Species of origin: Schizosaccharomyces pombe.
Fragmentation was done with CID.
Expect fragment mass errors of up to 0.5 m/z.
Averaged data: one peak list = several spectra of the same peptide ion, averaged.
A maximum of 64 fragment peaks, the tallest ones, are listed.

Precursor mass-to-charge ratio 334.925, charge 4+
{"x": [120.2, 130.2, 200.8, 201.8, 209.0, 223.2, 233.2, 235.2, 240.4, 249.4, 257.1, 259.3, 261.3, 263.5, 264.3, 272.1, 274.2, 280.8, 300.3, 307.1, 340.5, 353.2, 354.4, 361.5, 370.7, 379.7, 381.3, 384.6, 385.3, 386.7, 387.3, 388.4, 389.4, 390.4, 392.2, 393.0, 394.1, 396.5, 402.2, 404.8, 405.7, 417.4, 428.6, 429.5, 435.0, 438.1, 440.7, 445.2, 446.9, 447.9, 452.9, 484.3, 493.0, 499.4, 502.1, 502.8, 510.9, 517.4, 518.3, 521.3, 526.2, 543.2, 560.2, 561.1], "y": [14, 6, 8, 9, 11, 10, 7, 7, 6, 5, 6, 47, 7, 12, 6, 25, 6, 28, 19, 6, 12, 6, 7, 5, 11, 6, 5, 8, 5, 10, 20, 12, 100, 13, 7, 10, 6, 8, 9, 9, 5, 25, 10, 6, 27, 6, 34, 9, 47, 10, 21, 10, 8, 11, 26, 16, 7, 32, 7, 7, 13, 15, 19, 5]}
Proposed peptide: C(cam)RQDFLDRVK (confident, 99%)
Formula: C56H93N19O17S
Share of listed intensity explained: 40%
Matched peaks:
120.2,immonium F
201.8,y3^2+
223.2,b3^2+
259.3,y4^2+
280.8,b4^2+
389.4,y6^2+
402.2,y3
445.2,b3
446.9,y7^2+
510.9,y8^2+
517.4,y4
518.3,y4 13C
543.2,b4-NH3
560.2,b4
561.1,b4 13C